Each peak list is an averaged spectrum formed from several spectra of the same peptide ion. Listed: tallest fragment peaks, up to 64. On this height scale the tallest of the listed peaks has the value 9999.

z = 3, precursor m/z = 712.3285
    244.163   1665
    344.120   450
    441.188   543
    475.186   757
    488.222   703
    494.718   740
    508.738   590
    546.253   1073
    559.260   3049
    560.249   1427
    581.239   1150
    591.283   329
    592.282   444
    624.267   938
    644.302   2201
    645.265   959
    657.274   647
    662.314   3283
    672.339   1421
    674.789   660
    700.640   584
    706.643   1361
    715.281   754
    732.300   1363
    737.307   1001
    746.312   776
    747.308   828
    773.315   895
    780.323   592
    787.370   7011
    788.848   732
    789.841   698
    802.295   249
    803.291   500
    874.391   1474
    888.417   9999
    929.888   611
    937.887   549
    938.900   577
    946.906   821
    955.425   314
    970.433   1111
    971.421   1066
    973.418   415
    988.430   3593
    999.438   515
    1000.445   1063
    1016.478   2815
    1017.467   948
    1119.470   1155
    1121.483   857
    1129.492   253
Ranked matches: {"ELPHNAPDNMQTDIAEDPK": "near certain, 99%"}
Formula: C89H139N25O34S
Monoisotopic mass: 2133.9637 Da
Share of listed intensity explained: 77%
Bonds covered: 12 of 18
What each peak is:
    244.163   1665 y2
    344.120   450 n/a
    441.188   543 n/a
    475.186   757 int(NMQT)
    488.222   703 y4
    494.718   740 b9^2
    508.738   590 y9^2
    546.253   1073 n/a
    559.260   3049 y5
    560.249   1427 n/a
    581.239   1150 n/a
    591.283   329 b5
    592.282   444 n/a
    624.267   938 b11^2
    644.302   2201 b6-H2O
    645.265   959 n/a
    657.274   647 n/a
    662.314   3283 b6
    672.339   1421 y6
    674.789   660 b12^2
    700.640   584 n/a
    706.643   1361 parent-NH3^3
    715.281   754 n/a
    732.300   1363 b13^2
    737.307   1001 y13^2
    746.312   776 n/a
    747.308   828 n/a
    773.315   895 n/a
    780.323   592 b14-NH3^2
    787.370   7011 y7
    788.848   732 b14^2
    789.841   698 n/a
    802.295   249 n/a
    803.291   500 n/a
    874.391   1474 b8
    888.417   9999 y8
    929.888   611 n/a
    937.887   549 b17-NH3^2
    938.900   577 n/a
    946.906   821 y17^2
    955.425   314 n/a
    970.433   1111 b9-H2O
    971.421   1066 b9-NH3
    973.418   415 n/a
    988.430   3593 b9
    999.438   515 y9-NH3
    1000.445   1063 n/a
    1016.478   2815 y9
    1017.467   948 y9 13C
    1119.470   1155 b10
    1121.483   857 n/a
    1129.492   253 y10-H2O

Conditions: The biological source of the sample is Zea mays. MS/MS fragmentation: CID.